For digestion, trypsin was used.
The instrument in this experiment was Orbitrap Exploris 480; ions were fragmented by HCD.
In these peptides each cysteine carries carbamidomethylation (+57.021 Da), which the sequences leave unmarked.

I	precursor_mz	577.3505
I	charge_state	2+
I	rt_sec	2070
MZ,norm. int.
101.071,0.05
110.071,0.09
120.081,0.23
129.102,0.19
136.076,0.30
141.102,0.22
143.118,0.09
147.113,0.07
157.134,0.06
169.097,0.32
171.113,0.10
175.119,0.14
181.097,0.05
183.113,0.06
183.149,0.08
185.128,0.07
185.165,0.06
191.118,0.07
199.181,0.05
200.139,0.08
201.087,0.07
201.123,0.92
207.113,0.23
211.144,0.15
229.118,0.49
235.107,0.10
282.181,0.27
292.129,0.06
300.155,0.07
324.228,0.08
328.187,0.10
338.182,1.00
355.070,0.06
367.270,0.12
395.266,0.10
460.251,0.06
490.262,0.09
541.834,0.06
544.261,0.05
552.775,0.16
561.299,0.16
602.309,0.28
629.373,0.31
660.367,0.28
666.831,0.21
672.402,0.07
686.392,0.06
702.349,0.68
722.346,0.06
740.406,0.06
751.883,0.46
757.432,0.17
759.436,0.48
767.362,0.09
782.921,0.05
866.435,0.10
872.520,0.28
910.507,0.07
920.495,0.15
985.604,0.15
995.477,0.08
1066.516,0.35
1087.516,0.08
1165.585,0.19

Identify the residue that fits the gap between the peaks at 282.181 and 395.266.
Here the gap is 113.085, a match for leucine or isoleucine (L/I) with its residue mass of 113.084.

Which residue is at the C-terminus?
Lysine, written K.

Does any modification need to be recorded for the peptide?
Nope.

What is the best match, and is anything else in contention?
1) APLIVVATQGGK [very strong, 99%]

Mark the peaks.
101.071 imm(Q); 129.102 y1-H2O; 141.102 a2; 147.113 y1; 169.097 b2; 282.181 b3; 324.228 internal PLI; 367.270 a4; 395.266 b4; 490.262 y5; 541.834 y11++; 561.299 y6; 660.367 y7; 759.436 y8; 872.520 y9; 985.604 y10